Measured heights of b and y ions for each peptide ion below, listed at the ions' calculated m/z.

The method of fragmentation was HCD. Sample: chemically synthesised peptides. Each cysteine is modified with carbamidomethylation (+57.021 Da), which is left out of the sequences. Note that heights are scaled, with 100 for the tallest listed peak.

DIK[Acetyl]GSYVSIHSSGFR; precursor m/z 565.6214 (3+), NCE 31
[175.119,10] "y1"
[229.118,19] "b2"
[345.670,31] "y6²⁺"
[379.209,12] "y3"
[399.224,21] "b3"
[402.212,3] "y7²⁺"
[445.728,24] "y8²⁺"
[466.241,14] "y4"
[495.262,25] "y9²⁺"
[553.273,55] "y5"
[576.793,20] "y10²⁺"
[620.309,22] "y11²⁺"
[648.820,100] "y12²⁺"
[690.332,87] "y6"
[733.873,62] "y13²⁺"
[803.416,25] "y7"
[890.448,97] "y8"
[989.516,31] "y9"
[1152.580,9] "y10"
[1239.612,7] "y11"
[1296.633,7] "y12"

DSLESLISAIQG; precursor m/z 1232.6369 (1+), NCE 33
[204.098,25] "y2"
[316.150,38] "b3"
[317.182,9] "y3"
[445.193,64] "b4"
[532.225,75] "b5"
[645.309,100] "b6"
[758.393,57] "b7"
[845.425,17] "b8"
[916.462,13] "b9"

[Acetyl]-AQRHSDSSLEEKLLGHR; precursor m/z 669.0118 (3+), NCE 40
[175.119,79] "y1"
[242.114,5] "b2"
[268.140,16] "b4²⁺"
[311.656,10] "b5²⁺"
[312.178,11] "y2"
[362.235,6] "y6²⁺"
[369.170,58] "b6²⁺"
[369.199,28] "y3"
[398.215,35] "b3"
[412.686,34] "b7²⁺"
[456.202,35] "b8²⁺"
[482.283,98] "y4"
[491.277,4] "y8²⁺"
[512.744,5] "b9²⁺"
[535.274,18] "b4"
[547.819,2] "y9²⁺"
[577.265,11] "b10²⁺"
[595.367,100] "y5"
[622.306,8] "b5"
[641.787,5] "b11²⁺"
[705.834,3] "b12²⁺"
[723.462,44] "y6"
[737.333,59] "b6"
[824.365,8] "b7"
[852.505,38] "y7"
[911.397,25] "b8"
[981.548,30] "y8"
[1024.481,11] "b9"
[1094.632,7] "y9"
[1153.523,15] "b10"
[1268.696,2] "y11"
[1282.566,9] "b11"

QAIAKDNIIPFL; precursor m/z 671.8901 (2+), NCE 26
[200.103,3] "b2"
[279.170,8] "y2"
[313.187,3] "b3"
[376.223,100] "y3"
[384.224,2] "b4"
[427.740,3] "b8²⁺"
[484.282,2] "b9²⁺"
[489.307,4] "y4"
[532.809,3] "b10²⁺"
[606.343,1] "b11²⁺"
[854.473,7] "b8"
[967.557,35] "b9"
[1030.593,2] "y9"
[1143.677,2] "y10"

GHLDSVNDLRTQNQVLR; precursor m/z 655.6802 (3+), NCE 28
[175.119,5] "y1"
[195.088,54] "b2"
[308.172,16] "b3"
[423.199,5] "b4"
[510.231,1] "b5"
[564.336,70] "y9²⁺"
[609.299,2] "b6"
[621.849,1] "y10²⁺"
[678.871,5] "y11²⁺"
[728.405,5] "y12²⁺"
[771.921,30] "y13²⁺"
[789.885,1] "b14²⁺"
[829.434,69] "y14²⁺"
[838.369,10] "b8"
[858.479,3] "y7"
[885.977,100] "y15²⁺"

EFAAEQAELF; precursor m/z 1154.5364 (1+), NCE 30
[166.086,12] "y1"
[277.118,50] "b2"
[348.155,100] "b3"
[419.193,65] "b4"
[548.235,55] "b5"
[676.294,45] "b6"
[747.331,96] "b7"
[876.373,46] "b8"

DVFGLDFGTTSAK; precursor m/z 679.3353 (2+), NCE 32
[147.113,7] "y1"
[215.103,67] "b2"
[218.150,6] "y2"
[305.182,15] "y3"
[362.171,10] "b3"
[406.230,19] "y4"
[419.193,23] "b4"
[470.243,1] "y9²⁺"
[507.277,9] "y5"
[532.277,3] "b5"
[564.299,43] "y6"
[572.288,8] "y11²⁺"
[711.367,62] "y7"
[794.372,1] "b7"
[826.394,98] "y8"
[939.478,32] "y9"
[996.500,100] "y10"
[1143.568,49] "y11"

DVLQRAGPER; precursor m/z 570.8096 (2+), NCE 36
[175.119,46] "y1"
[215.103,58] "b2"
[328.187,10] "b3"
[407.220,10] "y7²⁺"
[456.245,6] "b4"
[463.762,35] "y8²⁺"
[513.296,100] "y9²⁺"
[685.374,23] "y6"
[813.433,10] "y7"

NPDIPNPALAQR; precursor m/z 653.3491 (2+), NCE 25
[212.103,24] "b2"
[327.130,13] "b3"
[374.215,3] "y3"
[433.746,10] "y8²⁺"
[440.214,30] "b4"
[487.299,1] "y4"
[490.288,4] "y9²⁺"
[596.328,8] "y11²⁺"
[655.389,9] "y6"
[769.432,3] "y7"
[866.484,100] "y8"
[979.568,6] "y9"
[1094.595,3] "y10"

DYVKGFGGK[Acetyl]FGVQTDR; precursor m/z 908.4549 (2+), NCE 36
[175.119,31] "y1"
[279.098,54] "b2"
[378.166,4] "b3"
[519.252,5] "y4"
[563.282,6] "b5"
[618.321,3] "y5"
[675.342,10] "y6"
[719.875,16] "y13²⁺"
[822.410,23] "y7"
[992.516,5] "y8"
[1049.537,14] "y9"
[1106.559,46] "y10"
[1253.627,23] "y11"
[1310.649,100] "y12"
[1438.744,27] "y13"

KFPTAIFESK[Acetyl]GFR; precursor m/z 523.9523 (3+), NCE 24
[175.119,8] "y1"
[275.161,4] "y4²⁺"
[276.171,5] "b2"
[318.677,18] "y5²⁺"
[322.187,7] "y2"
[329.700,5] "b6²⁺"
[379.209,54] "y3"
[403.234,8] "b7²⁺"
[456.732,41] "y7²⁺"
[467.755,6] "b8²⁺"
[474.271,2] "b4"
[511.271,2] "b9²⁺"
[513.274,3] "y8²⁺"
[545.308,60] "b5"
[549.314,23] "y4"
[596.324,1] "b10²⁺"
[636.346,91] "y5"
[647.843,10] "y11²⁺"
[658.392,100] "b6"
[721.377,2] "y12²⁺"
[765.389,69] "y6"
[805.461,26] "b7"
[912.457,51] "y7"
[934.503,12] "b8"
[1021.535,4] "b9"
[1025.542,2] "y8"

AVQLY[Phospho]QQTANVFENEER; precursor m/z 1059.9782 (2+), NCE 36
[171.113,31] "b2"
[175.119,29] "y1"
[299.171,100] "b3"
[304.162,33] "y2"
[412.255,15] "b4"
[433.204,10] "y3"
[547.247,45] "y4"
[655.285,11] "b5"
[676.290,31] "y5"
[783.344,2] "b6"
[823.358,74] "y6"
[922.427,29] "y7"
[1036.469,50] "y8"
[1107.506,62] "y9"
[1208.554,72] "y10"
[1336.613,36] "y11"
[1464.671,31] "y12"
[1707.701,9] "y13"
[1820.785,2] "y14"

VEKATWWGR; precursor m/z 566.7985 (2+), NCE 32
[175.119,5] "y1"
[229.118,14] "b2"
[232.140,9] "y2"
[357.213,3] "b3"
[418.220,16] "y3"
[428.250,14] "b4"
[452.743,59] "y7²⁺"
[517.264,14] "y8²⁺"
[529.298,2] "b5"
[604.299,26] "y4"
[705.347,67] "y5"
[715.377,1] "b6"
[776.384,100] "y6"
[904.479,48] "y7"
[1033.521,9] "y8"

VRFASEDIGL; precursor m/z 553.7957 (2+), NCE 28
[132.102,17] "y1"
[189.123,43] "y2"
[256.177,2] "b2"
[302.207,3] "y3"
[403.196,8] "b7²⁺"
[474.282,4] "b4"
[488.248,2] "b9²⁺"
[561.314,3] "b5"
[690.357,6] "b6"
[805.384,100] "b7"
[918.468,43] "b8"
[975.489,26] "b9"